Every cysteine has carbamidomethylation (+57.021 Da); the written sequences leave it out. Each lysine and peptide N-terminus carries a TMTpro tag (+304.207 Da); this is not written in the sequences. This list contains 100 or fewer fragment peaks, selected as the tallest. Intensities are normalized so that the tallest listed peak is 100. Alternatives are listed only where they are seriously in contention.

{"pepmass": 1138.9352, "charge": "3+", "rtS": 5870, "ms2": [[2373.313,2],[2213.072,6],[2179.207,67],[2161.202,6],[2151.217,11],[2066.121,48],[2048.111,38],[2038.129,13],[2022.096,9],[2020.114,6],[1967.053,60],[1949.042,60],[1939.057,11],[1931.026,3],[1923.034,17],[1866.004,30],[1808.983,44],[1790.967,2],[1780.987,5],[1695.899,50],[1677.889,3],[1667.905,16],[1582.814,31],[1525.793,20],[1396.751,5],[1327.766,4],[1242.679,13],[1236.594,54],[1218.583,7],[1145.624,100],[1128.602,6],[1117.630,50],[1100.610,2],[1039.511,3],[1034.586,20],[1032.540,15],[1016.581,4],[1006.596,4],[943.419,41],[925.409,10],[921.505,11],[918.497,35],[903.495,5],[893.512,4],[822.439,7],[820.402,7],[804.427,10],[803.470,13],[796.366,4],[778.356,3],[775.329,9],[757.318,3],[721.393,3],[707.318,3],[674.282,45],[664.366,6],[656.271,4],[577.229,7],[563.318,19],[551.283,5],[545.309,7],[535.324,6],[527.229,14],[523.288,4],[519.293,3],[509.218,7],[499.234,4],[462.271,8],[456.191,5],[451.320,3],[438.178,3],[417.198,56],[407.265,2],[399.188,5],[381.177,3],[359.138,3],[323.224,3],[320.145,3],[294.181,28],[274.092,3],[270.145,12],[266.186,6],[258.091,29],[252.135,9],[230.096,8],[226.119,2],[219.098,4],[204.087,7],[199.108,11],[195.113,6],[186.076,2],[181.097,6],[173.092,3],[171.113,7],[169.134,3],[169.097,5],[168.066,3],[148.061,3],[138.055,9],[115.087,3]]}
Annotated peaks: y1 +E = 148.06; y2 +A = 219.10; y3 +T = 320.15; y4 +P = 417.20; y5 +C = 577.23; y6 +P = 674.28; y7 +T = 775.33; y9 +PA = 943.42; y12 +PPV = 1236.59; b4 = 803.47; b5 +N(+0.98) = 918.50; b7 +GG = 1032.54; b8 +L = 1145.62; b9 +P = 1242.68; b11 +PG = 1396.75; b12 +E = 1525.79; b13 +G = 1582.81; b14 +L = 1695.90; b15 +L = 1808.98; b16 +G = 1866.00; b17 +T = 1967.05; b18 +V = 2066.12; b19 +L = 2179.21; b21 +PP = 2373.31; y4-H2O = 399.19; y6-H2O = 656.27; y7-H2O = 757.32; y9-H2O = 925.41; y12-H2O = 1218.58; b8-NH3 = 1128.60; b14-H2O = 1677.89; b15-H2O = 1790.97; b17-H2O = 1949.04; b18-H2O = 2048.11; b19-H2O = 2161.20; a8 = 1117.63; a14 = 1667.91; a15 = 1780.99; a17 = 1939.06; a18 = 2038.13; a19 = 2151.22; internal PA = 169.10; internal GL = 171.11; internal AT = 173.09; internal TP-H2O = 181.10; internal PP = 195.11; internal TP = 199.11; internal PC-CO = 230.10; internal PPG = 252.14; internal PC = 258.09; internal PAT = 270.15; internal PPV = 294.18; internal TPC = 359.14; internal PPGE = 381.18; internal VLPP = 407.27; internal TPCP = 456.19; internal PPVPA = 462.27; internal PATPC = 527.23; internal PPGEGL = 551.28; internal PPVPAT = 563.32
Candidate: RLNDN(+0.98)GGLPPGEGLLGTVLPPVPATPCPTAE
ID confidence: very high, 98%
Elemental formula: C144[13C]7H245N37[15N]2O48S | From protein: Neuronal-specific septin-3 (Septin3, Q9WU34) | Residues: 328-358

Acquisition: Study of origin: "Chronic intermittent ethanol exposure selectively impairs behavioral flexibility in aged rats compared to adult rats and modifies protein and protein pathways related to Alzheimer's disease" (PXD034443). Organism(s): Rattus norvegicus. The sample: material: hippocampus; time: aged (70 weeks old at start); tmt mix: ethanol gavage and water gavage rats; fraction: 1. Proteins were proteolysed with trypsin. Analysis was carried out on Q Exactive HF.